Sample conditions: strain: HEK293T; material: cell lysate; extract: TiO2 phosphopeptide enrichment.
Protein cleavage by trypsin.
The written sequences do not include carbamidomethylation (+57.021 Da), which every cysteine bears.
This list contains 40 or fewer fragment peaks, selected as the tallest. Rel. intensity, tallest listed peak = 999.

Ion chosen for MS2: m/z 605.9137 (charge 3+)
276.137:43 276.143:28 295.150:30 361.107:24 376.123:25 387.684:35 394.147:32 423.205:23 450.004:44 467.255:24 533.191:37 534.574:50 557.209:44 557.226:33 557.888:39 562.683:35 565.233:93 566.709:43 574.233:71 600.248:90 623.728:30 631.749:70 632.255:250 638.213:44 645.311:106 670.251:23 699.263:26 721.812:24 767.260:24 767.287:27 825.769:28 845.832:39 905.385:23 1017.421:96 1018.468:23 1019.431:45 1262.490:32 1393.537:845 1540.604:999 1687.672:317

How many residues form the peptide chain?
Peptide length = 14 residues.

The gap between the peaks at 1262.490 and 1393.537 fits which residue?
The difference is 131.047, which corresponds to methionine (M), residue mass 131.040.

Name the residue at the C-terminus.
Arginine (R).

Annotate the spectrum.
276.137 is b3, 387.684 is y5 2+, 423.205 is b4, 565.233 is y8-H2O 2+, 574.233 is y8 2+, 600.248 is p-NH3 3+, 631.749 is y9 2+, 645.311 is y4, 1262.490 is y9, 1393.537 is y10, 1540.604 is y11, 1687.672 is y12

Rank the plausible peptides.
GAFFMDEDEEVY(ph)KR, 99%

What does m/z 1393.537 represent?
Identity of m/z 1393.537: y10 - the last 10 residues (MDEDEEVYKR), charge 1+.

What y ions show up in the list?
y4, y5, y8, y9, y10, y11 and y12.

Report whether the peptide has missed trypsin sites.
Total missed: 1 (after K13).